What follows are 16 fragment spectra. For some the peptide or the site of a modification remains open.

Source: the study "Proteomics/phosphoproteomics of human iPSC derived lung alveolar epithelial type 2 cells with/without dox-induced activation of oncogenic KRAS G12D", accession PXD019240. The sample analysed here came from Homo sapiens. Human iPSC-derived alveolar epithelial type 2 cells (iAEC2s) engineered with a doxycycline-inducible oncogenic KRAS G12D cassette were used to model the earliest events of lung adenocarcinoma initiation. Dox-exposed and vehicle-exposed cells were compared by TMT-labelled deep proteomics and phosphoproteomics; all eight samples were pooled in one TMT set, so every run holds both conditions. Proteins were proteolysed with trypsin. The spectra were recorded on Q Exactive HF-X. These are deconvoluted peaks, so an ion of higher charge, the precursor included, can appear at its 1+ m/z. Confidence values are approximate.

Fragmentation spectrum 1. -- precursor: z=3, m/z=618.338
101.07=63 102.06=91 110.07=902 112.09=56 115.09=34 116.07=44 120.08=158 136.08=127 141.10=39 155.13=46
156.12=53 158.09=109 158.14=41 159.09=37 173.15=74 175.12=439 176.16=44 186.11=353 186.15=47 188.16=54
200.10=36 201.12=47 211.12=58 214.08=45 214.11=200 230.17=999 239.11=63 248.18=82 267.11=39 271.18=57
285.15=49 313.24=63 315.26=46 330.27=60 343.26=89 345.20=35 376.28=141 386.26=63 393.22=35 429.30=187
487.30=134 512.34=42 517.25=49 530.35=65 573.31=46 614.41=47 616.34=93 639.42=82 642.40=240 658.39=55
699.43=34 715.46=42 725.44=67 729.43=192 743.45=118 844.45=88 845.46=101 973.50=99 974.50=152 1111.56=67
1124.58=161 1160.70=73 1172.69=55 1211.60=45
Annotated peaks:
y1	175.12
y4	487.30
y5	616.34
y6	729.43
y7	844.45
y8	973.50
y10	1211.60
b1	343.26
b3	642.40
b4	743.45
b7	1124.58
y1-NH3	158.09
y2-NH3	271.18
b4-H2O	725.44
a1	315.26
a3	614.41
a4	715.46
imm(Q)	101.07
imm(E)	102.06
imm(H)	110.07
imm(R-NH3)	112.09
intact tag	230.17
Interpretation: [TMT6plex]-IAK[Succinyl]THEDIEAQIR
Estimated probability: 85%
Alternatives: none
Modified residues: a TMT 6/10/11-plex tag on the N-terminus and succinylation on K3
Theoretical neutral mass: 1851.9893 Da
Intensity explained: 57%
Cleavages seen: 9 of 12
Residues whose order the peaks leave open: A2-K3, A10-I12

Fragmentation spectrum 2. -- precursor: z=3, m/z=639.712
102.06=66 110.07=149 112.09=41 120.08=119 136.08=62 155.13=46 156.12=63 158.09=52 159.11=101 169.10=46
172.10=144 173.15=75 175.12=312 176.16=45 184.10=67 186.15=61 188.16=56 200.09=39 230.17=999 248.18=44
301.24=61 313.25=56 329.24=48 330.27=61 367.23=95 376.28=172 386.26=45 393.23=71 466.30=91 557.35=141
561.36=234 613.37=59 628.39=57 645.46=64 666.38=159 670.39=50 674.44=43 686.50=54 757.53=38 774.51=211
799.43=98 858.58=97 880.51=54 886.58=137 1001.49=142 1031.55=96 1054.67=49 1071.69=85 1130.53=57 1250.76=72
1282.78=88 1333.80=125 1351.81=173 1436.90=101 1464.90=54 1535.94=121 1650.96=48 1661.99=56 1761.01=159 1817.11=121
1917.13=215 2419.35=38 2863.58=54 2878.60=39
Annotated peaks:
y1	175.12
y3	393.23
y8	1031.55
b1	329.24
b2	686.50
b3	757.53
b4	886.58
b6	1054.67
b7	1282.78
y1-NH3	158.09
a1	301.24
a4	858.58
precursor	1917.13
imm(E)	102.06
imm(R-NH3)	112.09
imm(F)	120.08
intact tag	230.17
Interpretation: [TMT6plex]-VK[TMT6plex]AEPAK[Succinyl]IEAFR
Estimated probability: 90%
Alternatives: none
Modified residues: a TMT 6/10/11-plex tag on the N-terminus, a TMT 6/10/11-plex tag on K2 and succinylation on K7
Theoretical neutral mass: 1916.1137 Da
Intensity explained: 38%
Cleavages seen: 8 of 11
Residues whose order the peaks leave open: P5-A6, I8-E9, A10-F11

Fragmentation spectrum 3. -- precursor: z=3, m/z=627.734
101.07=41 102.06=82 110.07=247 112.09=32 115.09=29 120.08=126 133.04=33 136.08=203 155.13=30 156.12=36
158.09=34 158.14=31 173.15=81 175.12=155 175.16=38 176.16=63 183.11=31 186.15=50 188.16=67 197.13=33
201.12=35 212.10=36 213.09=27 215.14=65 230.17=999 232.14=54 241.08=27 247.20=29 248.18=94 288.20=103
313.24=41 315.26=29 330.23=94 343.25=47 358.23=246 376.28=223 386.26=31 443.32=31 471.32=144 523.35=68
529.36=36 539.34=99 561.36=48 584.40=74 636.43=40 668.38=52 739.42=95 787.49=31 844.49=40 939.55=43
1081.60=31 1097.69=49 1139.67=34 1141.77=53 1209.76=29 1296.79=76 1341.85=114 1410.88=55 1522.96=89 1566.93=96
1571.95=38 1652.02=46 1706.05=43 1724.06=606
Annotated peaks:
y1	376.28
y2	539.34
y3	668.38
y4	739.42
y6	1209.76
y7	1296.79
y9	1522.96
b1	358.23
b2	471.32
b3	584.40
b6	1141.77
b8	1341.85
a1	330.23
a2	443.32
imm(Q)	101.07
imm(E)	102.06
imm(Y)	136.08
intact tag	230.17
Interpretation: [TMT6plex]-QLLSLK[TMT6plex]AEYK[TMT6plex] isolated at M+1
Estimated probability: 99%
Alternatives: none
Modified residues: a TMT 6/10/11-plex tag on the N-terminus, a TMT 6/10/11-plex tag on K6 and a TMT 6/10/11-plex tag on K10
Theoretical neutral mass: 1879.1751 Da
Intensity explained: 47%
Cleavages seen: 8 of 9
Residues whose order the peaks leave open: L5-K6

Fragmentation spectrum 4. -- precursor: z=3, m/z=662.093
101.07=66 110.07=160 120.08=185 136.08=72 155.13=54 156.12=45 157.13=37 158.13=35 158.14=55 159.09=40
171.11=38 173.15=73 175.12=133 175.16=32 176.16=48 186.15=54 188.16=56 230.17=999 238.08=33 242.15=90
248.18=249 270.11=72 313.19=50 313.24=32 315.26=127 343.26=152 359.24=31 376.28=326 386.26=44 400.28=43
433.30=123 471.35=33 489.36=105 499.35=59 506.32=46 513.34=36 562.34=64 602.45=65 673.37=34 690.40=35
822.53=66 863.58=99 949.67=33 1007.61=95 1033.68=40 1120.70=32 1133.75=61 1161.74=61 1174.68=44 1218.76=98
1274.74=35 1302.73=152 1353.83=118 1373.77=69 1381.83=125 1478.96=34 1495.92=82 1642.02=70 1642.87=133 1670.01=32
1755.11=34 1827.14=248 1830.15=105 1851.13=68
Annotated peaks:
y1	376.28
y2	489.36
y3	602.45
y5	822.53
y7	1007.61
y8	1120.70
b1	343.26
b2	506.32
b3	863.58
b5	1033.68
b6	1161.74
b7	1218.76
b8	1381.83
y2-H2O	471.35
a1	315.26
a6	1133.75
a8	1353.83
imm(Q)	101.07
imm(Y)	136.08
intact tag	230.17
Interpretation: [TMT6plex]-IYK[TMT6plex]IGQGYLIK[TMT6plex] isolated at M+1
Estimated probability: 99%
Alternatives: none
Modified residues: a TMT 6/10/11-plex tag on the N-terminus, a TMT 6/10/11-plex tag on K3 and a TMT 6/10/11-plex tag on K11
Theoretical neutral mass: 1982.2537 Da
Intensity explained: 47%
Cleavages seen: 10 of 10
Residues whose order the peaks leave open: none

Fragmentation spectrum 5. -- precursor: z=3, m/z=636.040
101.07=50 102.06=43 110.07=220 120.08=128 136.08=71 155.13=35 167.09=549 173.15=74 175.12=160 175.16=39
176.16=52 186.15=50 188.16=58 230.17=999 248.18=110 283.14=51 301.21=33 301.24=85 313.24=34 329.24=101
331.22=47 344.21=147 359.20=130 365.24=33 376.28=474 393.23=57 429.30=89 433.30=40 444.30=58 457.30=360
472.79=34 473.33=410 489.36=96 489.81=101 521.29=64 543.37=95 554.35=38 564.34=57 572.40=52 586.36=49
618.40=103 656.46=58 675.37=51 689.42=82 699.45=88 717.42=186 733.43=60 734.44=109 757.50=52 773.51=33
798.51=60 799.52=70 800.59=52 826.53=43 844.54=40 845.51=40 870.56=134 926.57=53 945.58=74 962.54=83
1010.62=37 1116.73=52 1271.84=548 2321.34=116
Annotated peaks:
y1	376.28
y2	489.36
y3	618.40
y4	733.43
y6	962.54
b5	845.51
b6(2+)	472.79
b6-H2O	926.57
imm(Q)	101.07
imm(E)	102.06
imm(Y)	136.08
intact tag	230.17
Interpretation: NLPYK[TMT6plex]VTQDELK[TMT6plex]
Estimated probability: 85%
Alternatives: none
Modified residues: a TMT 6/10/11-plex tag on K5 and a TMT 6/10/11-plex tag on K12
Theoretical neutral mass: 1905.0977 Da
Intensity explained: 28%
Cleavages seen: 6 of 11
Residues whose order the peaks leave open: N1-K5, T7-Q8

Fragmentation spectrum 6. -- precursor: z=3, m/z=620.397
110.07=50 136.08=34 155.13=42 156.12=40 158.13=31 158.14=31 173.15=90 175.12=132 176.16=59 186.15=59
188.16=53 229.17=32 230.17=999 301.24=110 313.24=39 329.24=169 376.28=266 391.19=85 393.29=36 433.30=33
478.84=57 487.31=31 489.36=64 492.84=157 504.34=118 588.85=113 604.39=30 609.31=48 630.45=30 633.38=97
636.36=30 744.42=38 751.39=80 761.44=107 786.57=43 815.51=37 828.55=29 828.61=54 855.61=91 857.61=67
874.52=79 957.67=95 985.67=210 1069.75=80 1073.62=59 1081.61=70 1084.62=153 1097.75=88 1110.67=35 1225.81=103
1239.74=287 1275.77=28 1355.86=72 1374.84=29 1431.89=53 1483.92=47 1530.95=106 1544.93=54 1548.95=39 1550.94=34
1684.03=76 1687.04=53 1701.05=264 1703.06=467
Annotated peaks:
y1	376.28
y2	504.34
y3	633.38
y4	761.44
y5	874.52
y7	1073.62
b1	329.24
b3(2+)	393.29
b5(2+)	492.84
b6	1097.75
b7	1225.81
y2-NH3	487.31
y4-NH3	744.42
a1	301.24
a6	1069.75
intact tag	230.17
Interpretation: [TMT6plex]-VVK[TMT6plex]AQIQEQK[TMT6plex] isolated at M+1
Estimated probability: 99%
Alternatives: none
Modified residues: a TMT 6/10/11-plex tag on the N-terminus, a TMT 6/10/11-plex tag on K3 and a TMT 6/10/11-plex tag on K10
Theoretical neutral mass: 1857.1656 Da
Intensity explained: 40%
Cleavages seen: 7 of 9
Residues whose order the peaks leave open: V2-K3, A4-Q5

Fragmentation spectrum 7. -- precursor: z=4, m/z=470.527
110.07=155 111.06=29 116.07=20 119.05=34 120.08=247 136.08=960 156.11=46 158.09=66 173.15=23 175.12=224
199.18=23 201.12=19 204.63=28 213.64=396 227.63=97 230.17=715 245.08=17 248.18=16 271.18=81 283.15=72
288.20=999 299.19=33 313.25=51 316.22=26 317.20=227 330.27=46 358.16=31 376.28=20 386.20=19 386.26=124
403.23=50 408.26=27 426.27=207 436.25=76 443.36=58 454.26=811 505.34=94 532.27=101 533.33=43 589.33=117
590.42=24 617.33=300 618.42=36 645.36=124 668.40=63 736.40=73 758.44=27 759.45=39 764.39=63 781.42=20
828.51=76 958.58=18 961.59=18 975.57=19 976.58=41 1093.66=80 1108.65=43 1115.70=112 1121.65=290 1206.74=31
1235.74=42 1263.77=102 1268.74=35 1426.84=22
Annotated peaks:
y1	175.12
y2	288.20
y3	403.23
y4	532.27
y5	645.36
y6	758.44
y7	1115.70
b1	317.20
b2	454.26
b2(2+)	227.63
b3	617.33
b4	764.39
b5	1121.65
y1-NH3	158.09
y2-NH3	271.18
y3-NH3	386.20
b2-H2O	436.25
a2	426.27
a3	589.33
a4	736.40
a5	1093.66
internal ED	245.08
internal IED	358.16
internal FK[TMT6plex]	505.34
internal FK[TMT6plex]I	618.42
internal YFK[TMT6plex]	668.40
imm(H)	110.07
imm(F)	120.08
imm(Y)	136.08
intact tag	230.17
Interpretation: [TMT6plex]-SHYFK[TMT6plex]IIEDLR
Estimated probability: 99%
Alternatives: none
Modified residues: a TMT 6/10/11-plex tag on the N-terminus and a TMT 6/10/11-plex tag on K5
Theoretical neutral mass: 1878.0769 Da
Intensity explained: 79%
Cleavages seen: 10 of 10
Residues whose order the peaks leave open: none

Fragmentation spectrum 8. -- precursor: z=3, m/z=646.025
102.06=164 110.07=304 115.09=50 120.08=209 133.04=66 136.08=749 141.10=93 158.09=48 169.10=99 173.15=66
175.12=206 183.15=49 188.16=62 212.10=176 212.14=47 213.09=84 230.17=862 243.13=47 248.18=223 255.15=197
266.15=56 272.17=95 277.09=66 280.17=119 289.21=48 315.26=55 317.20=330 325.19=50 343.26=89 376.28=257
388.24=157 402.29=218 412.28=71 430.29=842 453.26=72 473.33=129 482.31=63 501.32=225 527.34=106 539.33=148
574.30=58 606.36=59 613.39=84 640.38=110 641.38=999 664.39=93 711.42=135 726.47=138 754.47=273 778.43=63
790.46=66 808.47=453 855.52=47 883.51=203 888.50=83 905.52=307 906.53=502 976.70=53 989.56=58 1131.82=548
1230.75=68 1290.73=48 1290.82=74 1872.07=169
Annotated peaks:
y1	175.12
y2	272.17
y4	482.31
y5	539.33
y6	640.38
y7	711.42
y8	808.47
y9	905.52
y9(2+)	453.26
b1	317.20
b2	430.29
b3	527.34
b4	641.38
b5	754.47
b6	883.51
y1-NH3	158.09
y2-NH3	255.15
y8-H2O	790.46
y9-NH3	888.50
b2-H2O	412.28
a1	289.21
a2	402.29
a4	613.39
a5	726.47
a6	855.52
internal PA-CO	141.10
internal PA	169.10
internal PN	212.10
internal LE	243.13
internal PPA	266.15
internal EM[Oxidation]	277.09
internal IPN	325.19
imm(E)	102.06
intact tag	230.17
y9 isotope	906.53
Interpretation: [TMT6plex]-SIPNLEM[Oxidation]PPATGPLPR isolated at M+1
Estimated probability: 99%
Alternatives: none
Modified residues: a TMT 6/10/11-plex tag on the N-terminus and oxidation on M7
Theoretical neutral mass: 1934.0498 Da
Intensity explained: 64%
Cleavages seen: 14 of 15
Residues whose order the peaks leave open: P13-L14

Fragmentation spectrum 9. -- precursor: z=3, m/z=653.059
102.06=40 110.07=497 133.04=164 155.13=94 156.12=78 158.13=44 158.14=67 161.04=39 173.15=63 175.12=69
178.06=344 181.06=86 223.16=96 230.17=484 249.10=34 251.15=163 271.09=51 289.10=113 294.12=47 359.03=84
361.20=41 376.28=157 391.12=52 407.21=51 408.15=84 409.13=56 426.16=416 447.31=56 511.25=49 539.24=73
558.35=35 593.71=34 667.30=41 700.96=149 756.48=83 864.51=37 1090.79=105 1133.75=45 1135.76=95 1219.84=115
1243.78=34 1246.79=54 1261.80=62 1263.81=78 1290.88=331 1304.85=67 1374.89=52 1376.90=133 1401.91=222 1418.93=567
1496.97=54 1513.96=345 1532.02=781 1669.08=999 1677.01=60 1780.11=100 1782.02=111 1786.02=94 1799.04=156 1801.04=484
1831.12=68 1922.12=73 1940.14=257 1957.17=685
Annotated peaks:
y1	376.28
y3	1090.79
y4	1219.84
y5	1290.88
y6	1418.93
y7	1532.02
y8	1669.08
b2	289.10
b3	426.16
b4	539.24
b5	667.30
y6-NH3	1401.91
y6-H2O(2+)	700.96
y9-NH3	1780.11
b2-H2O	271.09
b3-H2O	408.15
b3-NH3	409.13
a1	133.04
a4	511.25
precursor	1957.17
internal HL-CO	223.16
internal HL	251.15
internal AEK[TMT6plex]	558.35
imm(E)	102.06
imm(H)	110.07
intact tag	230.17
Interpretation: C[Carbamidomethyl]QHLQAEK[TMT6plex]K[TMT6plex]K[TMT6plex]
Estimated probability: 99%
Alternatives: none
Modified residues: carbamidomethylation on C1, a TMT 6/10/11-plex tag on K8, a TMT 6/10/11-plex tag on K9 and a TMT 6/10/11-plex tag on K10
Theoretical neutral mass: 1956.1547 Da
Intensity explained: 64%
Cleavages seen: 7 of 9
Residues whose order the peaks leave open: C1-Q2

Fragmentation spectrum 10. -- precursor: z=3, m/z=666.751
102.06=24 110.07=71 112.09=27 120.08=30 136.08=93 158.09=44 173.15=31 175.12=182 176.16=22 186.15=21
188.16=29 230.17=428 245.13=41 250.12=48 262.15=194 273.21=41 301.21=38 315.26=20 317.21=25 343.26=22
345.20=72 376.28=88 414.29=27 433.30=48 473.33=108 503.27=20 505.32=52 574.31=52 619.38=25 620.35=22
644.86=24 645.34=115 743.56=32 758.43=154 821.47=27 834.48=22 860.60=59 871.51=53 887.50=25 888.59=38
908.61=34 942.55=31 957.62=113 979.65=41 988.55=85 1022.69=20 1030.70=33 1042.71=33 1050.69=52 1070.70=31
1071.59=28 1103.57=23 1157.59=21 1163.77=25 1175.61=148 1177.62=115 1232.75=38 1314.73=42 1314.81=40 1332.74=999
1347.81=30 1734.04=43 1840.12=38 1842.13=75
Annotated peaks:
y1	376.28
y2	505.32
y3	620.35
y5	834.48
b1	301.21
b2	414.29
b4	908.61
b5	979.65
b6	1050.69
b7	1163.77
a1	273.21
a6	1022.69
imm(E)	102.06
imm(H)	110.07
intact tag	230.17
Interpretation: [TMT6plex]-ALHK[TMT6plex]AALTIDEK[TMT6plex] isolated at M+1
Estimated probability: 90%
Alternatives: none
Modified residues: a TMT 6/10/11-plex tag on the N-terminus, a TMT 6/10/11-plex tag on K4 and a TMT 6/10/11-plex tag on K12
Theoretical neutral mass: 1996.2289 Da
Intensity explained: 21%
Cleavages seen: 9 of 11
Residues whose order the peaks leave open: H3-K4, T8-I9

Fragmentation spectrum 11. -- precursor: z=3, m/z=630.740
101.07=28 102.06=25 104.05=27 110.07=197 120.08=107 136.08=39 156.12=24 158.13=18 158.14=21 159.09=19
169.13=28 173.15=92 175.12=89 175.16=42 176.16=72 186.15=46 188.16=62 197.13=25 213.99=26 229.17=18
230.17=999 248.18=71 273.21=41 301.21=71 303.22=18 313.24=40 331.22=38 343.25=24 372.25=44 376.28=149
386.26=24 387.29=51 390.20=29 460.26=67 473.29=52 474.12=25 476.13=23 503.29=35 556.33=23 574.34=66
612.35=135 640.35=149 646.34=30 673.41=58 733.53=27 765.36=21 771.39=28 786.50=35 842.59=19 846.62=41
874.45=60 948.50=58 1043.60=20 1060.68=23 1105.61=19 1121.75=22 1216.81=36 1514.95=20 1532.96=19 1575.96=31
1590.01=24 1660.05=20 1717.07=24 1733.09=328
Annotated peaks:
y1	376.28
y2	733.53
y3	846.62
y6	1216.81
b1	301.21
b2	372.25
b3	473.29
b4	574.34
b5	673.41
b6	786.50
b8	1043.60
b4-H2O	556.33
a1	273.21
imm(Q)	101.07
imm(E)	102.06
intact tag	230.17
Interpretation: [TMT6plex]-AATTVLQELK[TMT6plex]K[TMT6plex] isolated at M+1
Estimated probability: 99%
Alternatives: none
Modified residues: a TMT 6/10/11-plex tag on the N-terminus, a TMT 6/10/11-plex tag on K10 and a TMT 6/10/11-plex tag on K11
Theoretical neutral mass: 1888.1966 Da
Intensity explained: 41%
Cleavages seen: 9 of 10
Residues whose order the peaks leave open: Q7-E8

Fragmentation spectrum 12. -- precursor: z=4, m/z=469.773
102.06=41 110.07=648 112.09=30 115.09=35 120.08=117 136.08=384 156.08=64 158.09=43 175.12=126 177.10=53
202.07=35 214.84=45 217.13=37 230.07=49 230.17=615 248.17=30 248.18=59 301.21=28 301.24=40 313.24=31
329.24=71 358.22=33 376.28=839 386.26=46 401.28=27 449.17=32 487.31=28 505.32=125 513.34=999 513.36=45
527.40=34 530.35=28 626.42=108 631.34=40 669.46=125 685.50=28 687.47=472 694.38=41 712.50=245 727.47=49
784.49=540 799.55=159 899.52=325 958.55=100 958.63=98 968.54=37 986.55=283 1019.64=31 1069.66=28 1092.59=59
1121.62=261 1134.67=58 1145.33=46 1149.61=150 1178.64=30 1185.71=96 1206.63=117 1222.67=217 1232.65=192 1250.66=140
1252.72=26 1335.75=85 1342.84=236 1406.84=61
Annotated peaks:
y1	376.28
y2	513.34
y3	626.42
y4	727.47
y7	1092.59
b1	329.24
b3	513.36
b4	669.46
b5	784.49
b6	899.52
b7	986.55
b8	1149.61
b9	1250.66
b7-H2O	968.54
b9-H2O	1232.65
a1	301.24
a7	958.55
a8	1121.62
a9	1222.67
imm(H)	110.07
imm(R-NH3)	112.09
imm(Y)	136.08
intact tag	230.17
Interpretation: [TMT6plex]-VALRN[Deamidated]DSYTLHK[TMT6plex]
Estimated probability: 99%
Alternatives: none
Modified residues: a TMT 6/10/11-plex tag on the N-terminus, deamidation on N5 and a TMT 6/10/11-plex tag on K12
Theoretical neutral mass: 1875.0620 Da
Intensity explained: 67%
Cleavages seen: 10 of 11
Residues whose order the peaks leave open: A2-L3

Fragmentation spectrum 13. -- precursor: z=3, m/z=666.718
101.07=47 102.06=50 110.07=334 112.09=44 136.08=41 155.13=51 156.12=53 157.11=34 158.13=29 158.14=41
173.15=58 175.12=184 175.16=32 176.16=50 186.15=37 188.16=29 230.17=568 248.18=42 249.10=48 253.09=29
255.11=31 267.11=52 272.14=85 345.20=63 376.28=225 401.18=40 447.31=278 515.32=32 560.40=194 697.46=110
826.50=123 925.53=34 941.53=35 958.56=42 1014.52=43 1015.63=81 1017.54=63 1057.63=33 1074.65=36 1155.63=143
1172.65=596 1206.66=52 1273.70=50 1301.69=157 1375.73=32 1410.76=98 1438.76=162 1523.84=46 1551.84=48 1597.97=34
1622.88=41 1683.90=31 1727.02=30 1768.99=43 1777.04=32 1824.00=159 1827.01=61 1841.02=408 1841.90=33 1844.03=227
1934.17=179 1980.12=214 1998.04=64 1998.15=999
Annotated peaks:
y1	376.28
y2	447.31
y3	560.40
y4	697.46
y5	826.50
y6	941.53
y10	1597.97
y11	1727.02
b2	272.14
b3	401.18
b6	958.56
b7	1057.63
b8	1172.65
b9	1301.69
b10	1438.76
b11	1551.84
b12	1622.88
b2-NH3	255.11
b8-NH3	1155.63
a9	1273.70
a10	1410.76
a11	1523.84
precursor	1998.15
imm(E)	102.06
imm(H)	110.07
imm(R-NH3)	112.09
intact tag	230.17
Interpretation: RDESLK[TMT6plex]VDEHLAK[TMT6plex]
Estimated probability: 99%
Alternatives: none
Modified residues: a TMT 6/10/11-plex tag on K6 and a TMT 6/10/11-plex tag on K13
Theoretical neutral mass: 1997.1311 Da
Intensity explained: 63%
Cleavages seen: 9 of 12
Residues whose order the peaks leave open: R1-D2, S4-K6

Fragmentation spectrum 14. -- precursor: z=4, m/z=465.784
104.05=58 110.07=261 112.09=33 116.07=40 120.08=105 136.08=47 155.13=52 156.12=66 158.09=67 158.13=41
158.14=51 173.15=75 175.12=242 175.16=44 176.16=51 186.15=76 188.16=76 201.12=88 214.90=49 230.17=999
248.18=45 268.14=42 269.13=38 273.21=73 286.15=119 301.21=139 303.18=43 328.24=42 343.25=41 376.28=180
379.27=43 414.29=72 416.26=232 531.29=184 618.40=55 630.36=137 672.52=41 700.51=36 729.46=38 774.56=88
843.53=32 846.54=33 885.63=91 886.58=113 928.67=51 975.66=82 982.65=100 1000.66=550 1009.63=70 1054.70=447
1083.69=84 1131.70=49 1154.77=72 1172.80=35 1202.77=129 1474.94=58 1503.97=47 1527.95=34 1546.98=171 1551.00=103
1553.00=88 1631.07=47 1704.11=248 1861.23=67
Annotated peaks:
y1	175.12
y2	303.18
y3	416.26
y4	531.29
y5	630.36
b4	885.63
b5	1000.66
b6	1131.70
y1-NH3	158.09
y2-NH3	286.15
b5-H2O	982.65
imm(M)	104.05
imm(R-NH3)	112.09
intact tag	230.17
Interpretation: LK[TMT6plex]GK[TMT6plex]DMVVDIQR
Estimated probability: 99%
Alternatives: none
Modified residues: a TMT 6/10/11-plex tag on K2 and a TMT 6/10/11-plex tag on K4
Theoretical neutral mass: 1859.1068 Da
Intensity explained: 41%
Cleavages seen: 8 of 11
Residues whose order the peaks leave open: L1-K4

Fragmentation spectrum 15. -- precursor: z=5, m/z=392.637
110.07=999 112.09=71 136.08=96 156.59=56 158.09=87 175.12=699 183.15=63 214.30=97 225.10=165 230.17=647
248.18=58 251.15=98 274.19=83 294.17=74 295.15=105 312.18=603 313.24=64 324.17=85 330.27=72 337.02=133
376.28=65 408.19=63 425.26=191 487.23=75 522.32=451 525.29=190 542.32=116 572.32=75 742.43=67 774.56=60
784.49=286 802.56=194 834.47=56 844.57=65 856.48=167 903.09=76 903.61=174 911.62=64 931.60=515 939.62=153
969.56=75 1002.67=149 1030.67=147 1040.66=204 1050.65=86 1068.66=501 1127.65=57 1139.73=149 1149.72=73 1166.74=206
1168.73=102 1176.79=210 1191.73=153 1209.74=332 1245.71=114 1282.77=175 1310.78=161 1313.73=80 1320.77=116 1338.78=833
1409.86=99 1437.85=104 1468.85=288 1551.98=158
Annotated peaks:
y1	175.12
y2	312.18
y2(2+)	156.59
y3	425.26
y4	522.32
b6	1209.74
b7	1338.78
b8	1437.85
y1-NH3	158.09
y2-H2O	294.17
y2-NH3	295.15
b5-H2O	834.47
b6-H2O	1191.73
b7-H2O	1320.77
a7	1310.78
a8	1409.86
imm(H)	110.07
imm(R-NH3)	112.09
intact tag	230.17
Interpretation: [TMT6plex]-GLHSK[Succinyl]K[TMT6plex]EVPIHR
Estimated probability: 85%
Alternatives: none
Modified residues: a TMT 6/10/11-plex tag on the N-terminus, succinylation on K5 and a TMT 6/10/11-plex tag on K6
Theoretical neutral mass: 1958.1467 Da
Intensity explained: 49%
Cleavages seen: 6 of 11
Residues whose order the peaks leave open: G1-K6

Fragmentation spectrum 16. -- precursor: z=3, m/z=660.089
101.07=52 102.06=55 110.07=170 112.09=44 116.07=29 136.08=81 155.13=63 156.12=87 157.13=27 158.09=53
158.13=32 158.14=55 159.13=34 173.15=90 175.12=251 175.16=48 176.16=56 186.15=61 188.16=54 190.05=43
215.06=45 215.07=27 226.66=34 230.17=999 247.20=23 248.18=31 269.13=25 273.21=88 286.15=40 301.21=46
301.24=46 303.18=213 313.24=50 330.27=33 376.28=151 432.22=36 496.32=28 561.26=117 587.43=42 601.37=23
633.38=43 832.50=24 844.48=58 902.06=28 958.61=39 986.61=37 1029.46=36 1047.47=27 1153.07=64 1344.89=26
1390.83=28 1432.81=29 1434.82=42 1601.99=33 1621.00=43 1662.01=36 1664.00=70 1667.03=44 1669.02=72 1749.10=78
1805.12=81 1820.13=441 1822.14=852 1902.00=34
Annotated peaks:
y1	376.28
y3	633.38
y8	1390.83
b1	587.43
b6	1344.89
b8	1601.99
imm(Q)	101.07
imm(E)	102.06
intact tag	230.17
Interpretation: [TMT6plex]-K[TMT6plex]TVAEK[TMT6plex]QEK[TMT6plex] isolated at M+1
Estimated probability: 25%
Alternatives: none